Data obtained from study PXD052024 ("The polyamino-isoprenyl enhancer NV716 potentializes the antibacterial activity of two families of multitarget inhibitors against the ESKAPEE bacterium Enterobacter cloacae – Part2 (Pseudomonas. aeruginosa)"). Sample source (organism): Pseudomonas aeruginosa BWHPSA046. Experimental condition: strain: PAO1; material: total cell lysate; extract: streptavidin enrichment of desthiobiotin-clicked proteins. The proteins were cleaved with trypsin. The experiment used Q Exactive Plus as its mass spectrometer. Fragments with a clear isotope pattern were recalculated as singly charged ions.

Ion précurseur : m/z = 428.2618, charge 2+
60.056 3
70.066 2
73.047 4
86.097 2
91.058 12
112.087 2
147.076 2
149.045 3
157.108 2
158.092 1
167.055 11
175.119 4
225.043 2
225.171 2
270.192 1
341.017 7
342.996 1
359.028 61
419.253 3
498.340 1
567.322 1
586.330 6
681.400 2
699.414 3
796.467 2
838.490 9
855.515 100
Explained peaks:
70.066 Imm-P
86.097 Imm-L/I
112.087 Imm-R-NH3
157.108 y1-H2O
158.092 y1-NH3
175.119 y1
270.192 b2
419.253 precursor-H2O++
586.330 y6
681.400 b7
699.414 y7
855.515 precursor
Assignment: RLPLGGSR - strong
PTMs: none; Formula: C36H66N14O10; Theoretical neutral mass: 854.5086 Da; Error: +0.5 ppm; Explained intensity: 52%; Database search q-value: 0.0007; Species: Pseudomonas aeruginosa